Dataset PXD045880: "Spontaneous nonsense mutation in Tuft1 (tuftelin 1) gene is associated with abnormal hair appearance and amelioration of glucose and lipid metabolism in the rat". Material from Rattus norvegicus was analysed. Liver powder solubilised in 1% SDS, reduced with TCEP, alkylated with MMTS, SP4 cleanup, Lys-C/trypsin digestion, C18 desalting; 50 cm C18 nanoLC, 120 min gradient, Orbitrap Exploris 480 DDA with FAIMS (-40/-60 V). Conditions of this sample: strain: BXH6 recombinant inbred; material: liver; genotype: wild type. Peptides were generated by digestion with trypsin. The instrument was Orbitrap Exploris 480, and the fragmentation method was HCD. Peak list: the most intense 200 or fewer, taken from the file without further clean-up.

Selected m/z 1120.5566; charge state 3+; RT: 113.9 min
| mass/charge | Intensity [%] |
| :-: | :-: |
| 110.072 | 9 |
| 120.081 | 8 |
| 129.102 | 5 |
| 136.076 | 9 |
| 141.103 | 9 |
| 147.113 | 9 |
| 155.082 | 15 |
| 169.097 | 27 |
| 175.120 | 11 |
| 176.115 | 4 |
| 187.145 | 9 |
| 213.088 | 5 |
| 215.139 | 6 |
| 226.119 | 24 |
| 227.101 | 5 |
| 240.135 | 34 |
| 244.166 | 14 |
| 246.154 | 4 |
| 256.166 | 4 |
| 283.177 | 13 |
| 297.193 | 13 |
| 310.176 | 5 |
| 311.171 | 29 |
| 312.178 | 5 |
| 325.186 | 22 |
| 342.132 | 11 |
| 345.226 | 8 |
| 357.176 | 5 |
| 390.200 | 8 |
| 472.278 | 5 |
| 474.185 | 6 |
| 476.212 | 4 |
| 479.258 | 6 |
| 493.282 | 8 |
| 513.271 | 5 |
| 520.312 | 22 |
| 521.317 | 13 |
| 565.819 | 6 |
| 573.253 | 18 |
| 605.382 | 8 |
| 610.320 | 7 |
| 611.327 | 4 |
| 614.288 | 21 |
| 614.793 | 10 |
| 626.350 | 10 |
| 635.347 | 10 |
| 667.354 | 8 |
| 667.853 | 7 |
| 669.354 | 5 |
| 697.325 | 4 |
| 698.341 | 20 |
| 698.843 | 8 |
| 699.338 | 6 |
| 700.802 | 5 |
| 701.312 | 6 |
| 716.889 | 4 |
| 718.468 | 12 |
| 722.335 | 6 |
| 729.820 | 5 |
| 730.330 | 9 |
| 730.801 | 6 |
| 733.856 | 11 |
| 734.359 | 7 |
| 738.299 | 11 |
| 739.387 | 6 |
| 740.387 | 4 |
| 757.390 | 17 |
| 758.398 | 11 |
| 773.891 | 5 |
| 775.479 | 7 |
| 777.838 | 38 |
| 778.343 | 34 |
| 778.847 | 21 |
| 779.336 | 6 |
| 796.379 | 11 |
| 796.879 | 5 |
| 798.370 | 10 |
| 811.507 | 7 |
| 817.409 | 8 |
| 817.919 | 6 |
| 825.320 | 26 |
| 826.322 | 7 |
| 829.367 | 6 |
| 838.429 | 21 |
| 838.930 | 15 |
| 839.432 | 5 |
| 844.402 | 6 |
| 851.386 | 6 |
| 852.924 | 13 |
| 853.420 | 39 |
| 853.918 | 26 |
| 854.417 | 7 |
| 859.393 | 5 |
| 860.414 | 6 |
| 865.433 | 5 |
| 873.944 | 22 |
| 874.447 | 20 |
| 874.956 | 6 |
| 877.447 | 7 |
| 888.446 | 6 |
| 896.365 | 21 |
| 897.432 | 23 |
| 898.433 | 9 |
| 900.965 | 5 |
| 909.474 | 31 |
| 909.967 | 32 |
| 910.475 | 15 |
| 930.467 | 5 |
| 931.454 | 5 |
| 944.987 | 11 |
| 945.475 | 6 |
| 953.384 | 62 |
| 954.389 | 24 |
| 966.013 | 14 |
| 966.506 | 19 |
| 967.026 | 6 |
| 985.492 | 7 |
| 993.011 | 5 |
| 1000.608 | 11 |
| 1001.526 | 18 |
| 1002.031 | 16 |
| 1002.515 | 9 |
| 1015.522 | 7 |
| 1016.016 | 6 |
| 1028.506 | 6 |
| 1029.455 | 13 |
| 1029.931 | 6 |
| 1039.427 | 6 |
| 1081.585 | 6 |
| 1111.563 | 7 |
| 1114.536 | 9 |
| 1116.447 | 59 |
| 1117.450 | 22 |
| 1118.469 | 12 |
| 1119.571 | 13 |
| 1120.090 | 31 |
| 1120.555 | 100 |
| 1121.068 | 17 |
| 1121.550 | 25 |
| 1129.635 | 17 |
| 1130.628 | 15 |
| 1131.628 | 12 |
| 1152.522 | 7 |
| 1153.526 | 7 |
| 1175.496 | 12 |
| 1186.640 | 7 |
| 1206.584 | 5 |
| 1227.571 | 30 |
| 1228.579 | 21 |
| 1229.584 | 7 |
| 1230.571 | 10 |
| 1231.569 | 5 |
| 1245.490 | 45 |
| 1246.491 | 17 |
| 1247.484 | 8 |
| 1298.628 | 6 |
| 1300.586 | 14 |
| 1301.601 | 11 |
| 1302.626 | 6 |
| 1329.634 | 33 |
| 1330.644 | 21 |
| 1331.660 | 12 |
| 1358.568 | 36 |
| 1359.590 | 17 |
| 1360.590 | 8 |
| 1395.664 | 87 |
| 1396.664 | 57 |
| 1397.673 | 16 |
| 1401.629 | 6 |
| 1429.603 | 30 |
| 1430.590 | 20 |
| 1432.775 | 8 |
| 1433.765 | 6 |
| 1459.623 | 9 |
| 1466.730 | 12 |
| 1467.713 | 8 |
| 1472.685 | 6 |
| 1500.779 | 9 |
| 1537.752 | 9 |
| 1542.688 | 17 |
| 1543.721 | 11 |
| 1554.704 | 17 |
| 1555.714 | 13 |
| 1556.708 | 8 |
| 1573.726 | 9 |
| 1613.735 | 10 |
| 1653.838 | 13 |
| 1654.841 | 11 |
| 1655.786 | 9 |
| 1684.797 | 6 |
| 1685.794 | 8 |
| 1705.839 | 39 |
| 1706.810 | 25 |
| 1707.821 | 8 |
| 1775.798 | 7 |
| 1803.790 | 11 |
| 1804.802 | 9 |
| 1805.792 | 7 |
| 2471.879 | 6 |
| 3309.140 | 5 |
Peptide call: ILGAHILGPGAGEM[Oxidation]VNEAALALEYGASC[Methylthio]EDVAR
Confidence: 0.90
Mods: oxidation on M14 and methylthio (MMTS) blocking on C28
Elemental formula: C143H231N39O48S3
Calculated mass: 3358.5996 Da
Bonds covered: 21 of 32
Taxon: Rattus norvegicus
Observed mass: 3358.648 Da
Residues whose order the peaks leave open: I1-I6, P9-A11, G12-E13, N16-E17, C28-D30
Interpreted peaks: 953.384: y9, 1116.447: y10, 1245.490: y11, 1358.568: y12, 909.474: b19^2, 1429.603: y13, 825.320: y7, 226.119: int PGA, 954.389: y9 13C, 325.186: int LGPG, 1117.450: y10 13C, 520.312: b12-18^2, 873.944: b18^2, 838.429: b17^2, 896.365: y8, 874.447: b18^2 13C, 966.506: b20^2 13C, 1001.526: b21^2, 1246.491: y11 13C, 1542.688: y14, 1002.031: b21^2 13C, 838.930: b17^2 13C, 966.013: b20^2, 718.468: b7, 738.299: y6, 175.120: y1, 1000.608: b11, 1613.735: y15, 798.370: y15-18^2, 1114.536: p-18^3, 110.072: immonium H, 136.076: immonium Y, 667.354: b14^2, 1685.794: y16 13C, 345.226: y3, 605.382: b6, 1247.484: y11 13C2, 1432.775: b15, 826.322: y7 13C, 775.479: b8, 667.853: b14^2 13C, 1186.640: b13, 874.956: b18^2 13C2, 1684.797: y16, 900.965: b19-17^2, 993.011: b21-17^2, 865.433: b18-17^2, 839.432: b17^2 13C2, 246.154: y2, 256.166: int AAL, 716.889: b15^2